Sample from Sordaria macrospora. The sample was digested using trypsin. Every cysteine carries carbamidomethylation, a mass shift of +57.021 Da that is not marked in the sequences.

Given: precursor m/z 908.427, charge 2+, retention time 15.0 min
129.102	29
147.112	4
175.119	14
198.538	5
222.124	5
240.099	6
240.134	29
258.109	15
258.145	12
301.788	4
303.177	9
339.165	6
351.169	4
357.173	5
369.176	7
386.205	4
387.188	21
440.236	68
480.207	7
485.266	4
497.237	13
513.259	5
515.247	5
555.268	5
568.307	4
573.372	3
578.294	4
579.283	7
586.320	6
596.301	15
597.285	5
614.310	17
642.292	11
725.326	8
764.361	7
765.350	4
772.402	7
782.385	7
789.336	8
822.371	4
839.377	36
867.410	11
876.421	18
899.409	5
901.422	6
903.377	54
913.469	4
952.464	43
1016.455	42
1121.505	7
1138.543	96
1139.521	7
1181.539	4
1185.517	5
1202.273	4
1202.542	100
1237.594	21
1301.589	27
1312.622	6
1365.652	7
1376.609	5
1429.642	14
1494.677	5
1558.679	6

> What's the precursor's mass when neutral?
In daltons, 1814.839, from (m/z − 1.00728) × 2.

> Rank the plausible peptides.
* EKEQVWLNM(+15.99)SDHQR, 99%

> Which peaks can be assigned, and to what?
| m/z | ion |
|---|---|
| 175.119 | y1 |
| 240.099 | int. EQ-H2O |
| 240.134 | b2-H2O |
| 258.109 | int. EQ |
| 258.145 | b2 |
| 303.177 | y2 |
| 369.176 | b3-H2O |
| 386.205 | int. KEQ |
| 387.188 | b3 |
| 440.236 | y3 |
| 497.237 | b4-H2O |
| 515.247 | b4 |
| 555.268 | y4 |
| 586.320 | a5 |
| 596.301 | b5-H2O |
| 597.285 | b5-NH3 |
| 614.310 | b5 |
| 642.292 | y5 |
| 782.385 | b6-H2O |
| 789.336 | y6 |
| 839.377 | y7-CH4SO |
| 876.421 | parent-CH4SO++ |
| 899.409 | parent-H2O++ |
| 903.377 | y7 |
| 913.469 | b7 |
| 952.464 | y8-CH4SO |
| 1016.455 | y8 |
| 1138.543 | y9-CH4SO |
| 1185.517 | y9-NH3 |
| 1202.542 | y9 |
| 1301.589 | y10 |
| 1312.622 | b11-CH4SO |
| 1376.609 | b11 |
| 1429.642 | y11 |
| 1558.679 | y12 |

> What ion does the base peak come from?
m/z 1202.542 is due to y9, that is, the last 9 residues (WLNMSDHQR), charge 1+.

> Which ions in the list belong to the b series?
b2, b3, b4, b5, b7 and b11.

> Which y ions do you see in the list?
y1, y2, y3, y4, y5, y6, y7, y8, y9, y10, y11 and y12.